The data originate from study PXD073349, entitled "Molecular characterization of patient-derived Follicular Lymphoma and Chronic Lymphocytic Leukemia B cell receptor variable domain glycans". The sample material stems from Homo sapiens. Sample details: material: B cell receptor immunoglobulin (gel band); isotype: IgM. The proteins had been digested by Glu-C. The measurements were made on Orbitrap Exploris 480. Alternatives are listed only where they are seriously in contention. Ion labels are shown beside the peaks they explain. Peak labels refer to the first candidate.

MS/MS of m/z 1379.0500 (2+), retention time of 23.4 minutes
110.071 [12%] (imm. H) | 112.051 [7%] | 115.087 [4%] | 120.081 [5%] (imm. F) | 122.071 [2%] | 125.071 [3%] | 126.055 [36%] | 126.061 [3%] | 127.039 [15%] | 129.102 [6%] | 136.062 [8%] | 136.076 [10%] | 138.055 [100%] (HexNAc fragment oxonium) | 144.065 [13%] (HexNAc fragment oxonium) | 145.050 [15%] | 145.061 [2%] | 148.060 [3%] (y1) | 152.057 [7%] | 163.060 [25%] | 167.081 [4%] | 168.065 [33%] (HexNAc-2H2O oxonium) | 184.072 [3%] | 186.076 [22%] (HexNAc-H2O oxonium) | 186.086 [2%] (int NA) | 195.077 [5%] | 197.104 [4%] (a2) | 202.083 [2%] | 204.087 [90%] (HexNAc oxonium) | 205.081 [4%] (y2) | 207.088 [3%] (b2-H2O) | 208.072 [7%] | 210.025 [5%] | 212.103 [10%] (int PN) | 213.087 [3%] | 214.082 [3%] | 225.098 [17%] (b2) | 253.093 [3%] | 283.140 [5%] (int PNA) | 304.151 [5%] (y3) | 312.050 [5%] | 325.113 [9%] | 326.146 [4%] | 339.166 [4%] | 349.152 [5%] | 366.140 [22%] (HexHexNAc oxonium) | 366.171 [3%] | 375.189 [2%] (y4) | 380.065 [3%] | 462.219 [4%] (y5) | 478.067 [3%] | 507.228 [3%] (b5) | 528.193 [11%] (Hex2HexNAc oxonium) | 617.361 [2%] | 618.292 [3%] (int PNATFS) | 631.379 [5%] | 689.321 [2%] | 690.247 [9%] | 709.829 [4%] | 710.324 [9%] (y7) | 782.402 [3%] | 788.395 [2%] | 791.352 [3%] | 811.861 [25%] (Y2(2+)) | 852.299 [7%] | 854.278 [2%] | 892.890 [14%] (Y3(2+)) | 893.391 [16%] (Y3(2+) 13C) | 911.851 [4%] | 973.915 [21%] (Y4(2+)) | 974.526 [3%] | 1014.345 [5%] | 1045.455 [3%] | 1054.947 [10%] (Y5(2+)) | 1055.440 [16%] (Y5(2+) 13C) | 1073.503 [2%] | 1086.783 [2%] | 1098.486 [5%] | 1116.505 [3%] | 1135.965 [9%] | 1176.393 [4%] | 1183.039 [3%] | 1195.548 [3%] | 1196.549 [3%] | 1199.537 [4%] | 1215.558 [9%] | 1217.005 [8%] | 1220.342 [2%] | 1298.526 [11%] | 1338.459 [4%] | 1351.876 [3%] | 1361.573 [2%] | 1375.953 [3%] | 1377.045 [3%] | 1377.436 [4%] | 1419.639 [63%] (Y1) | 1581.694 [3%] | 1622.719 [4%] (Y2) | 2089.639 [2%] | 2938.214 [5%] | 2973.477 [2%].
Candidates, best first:
1) SHPN(HexNAc2Hex7)ATFSAVGE | fairly confident, 90%
Modified residues: an N-glycan of composition HexNAc2Hex7 on N4
Elemental formula: C110H173N17O64
Mass error: +1.8 ppm
Order not shown by the fragments: S1-H2, P3-A5, T6-F7